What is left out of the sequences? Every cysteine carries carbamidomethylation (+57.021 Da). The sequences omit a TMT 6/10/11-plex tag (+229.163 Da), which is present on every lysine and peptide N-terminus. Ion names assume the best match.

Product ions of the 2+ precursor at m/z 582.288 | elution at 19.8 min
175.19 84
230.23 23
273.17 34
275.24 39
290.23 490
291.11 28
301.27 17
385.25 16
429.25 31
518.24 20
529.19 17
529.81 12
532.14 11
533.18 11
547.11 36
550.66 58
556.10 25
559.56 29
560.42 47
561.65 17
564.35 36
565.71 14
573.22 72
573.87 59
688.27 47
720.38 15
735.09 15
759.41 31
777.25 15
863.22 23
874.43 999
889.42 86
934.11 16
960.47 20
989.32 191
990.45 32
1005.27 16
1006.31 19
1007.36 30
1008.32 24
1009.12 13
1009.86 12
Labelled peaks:
175.19 → y1
290.23 → y2
863.22 → y7
429.25 → b2
560.42 → b3
688.27 → b4
759.41 → b5
874.43 → b6
989.32 → b7
573.22 → parent-18(2+)
990.45 → b7 isotope
Peptide call: AQMQADDR [99%]
Chemical formula: C43[13C]4H79N14[15N]O17S; Monoisotopic mass: 1162.5604 Da; Matched intensity: 72%; Bond coverage: 7 of 7; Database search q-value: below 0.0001; Precursor neutral mass: 1162.561 Da

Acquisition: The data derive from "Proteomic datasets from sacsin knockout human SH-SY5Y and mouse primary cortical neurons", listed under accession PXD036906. In terms of species, the sample is from Mus musculus. Protease for the digest: trypsin. Fragment ions were generated by CID. Expect fragment mass errors of up to 0.5 m/z.